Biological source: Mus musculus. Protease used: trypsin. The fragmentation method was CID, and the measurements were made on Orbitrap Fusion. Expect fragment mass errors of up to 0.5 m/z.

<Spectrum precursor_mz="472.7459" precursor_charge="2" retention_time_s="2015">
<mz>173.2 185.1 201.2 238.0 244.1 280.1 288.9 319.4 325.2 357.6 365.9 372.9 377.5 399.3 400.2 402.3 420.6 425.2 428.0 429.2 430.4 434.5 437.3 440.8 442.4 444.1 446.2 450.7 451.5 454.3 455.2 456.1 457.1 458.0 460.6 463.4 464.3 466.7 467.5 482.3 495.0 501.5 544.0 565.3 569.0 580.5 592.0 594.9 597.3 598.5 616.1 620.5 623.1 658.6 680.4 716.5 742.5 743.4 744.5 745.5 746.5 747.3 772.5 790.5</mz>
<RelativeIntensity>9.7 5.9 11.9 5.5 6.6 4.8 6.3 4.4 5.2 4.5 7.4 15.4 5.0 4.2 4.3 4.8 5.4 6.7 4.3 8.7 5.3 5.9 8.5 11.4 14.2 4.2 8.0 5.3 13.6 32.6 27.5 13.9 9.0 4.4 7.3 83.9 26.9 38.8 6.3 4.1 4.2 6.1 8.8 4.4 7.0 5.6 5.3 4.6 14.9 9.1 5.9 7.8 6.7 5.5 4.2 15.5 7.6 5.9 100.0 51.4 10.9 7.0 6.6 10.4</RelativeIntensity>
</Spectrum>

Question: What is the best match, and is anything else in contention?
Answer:
- SLM[+15.9949]DEVVK[+8.0142] (firm, 99%)

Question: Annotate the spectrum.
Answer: 173.2 = a2; 201.2 = b2; 372.9 = y6^2+; 429.2 = y7^2+; 482.3 = y4; 580.5 = y5-NH3; 597.3 = y5; 744.5 = y6; 745.5 = y6 13C; 772.5 = b7-H2O; 790.5 = b7

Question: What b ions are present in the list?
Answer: b2 and b7.

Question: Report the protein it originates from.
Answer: Phosphoglycerate kinase 1 (Pgk1, P09411), residues 354 to 361.

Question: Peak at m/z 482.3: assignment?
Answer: At m/z 482.3 the ion is y4, which denotes the last 4 residues (EVVK), charge 1+.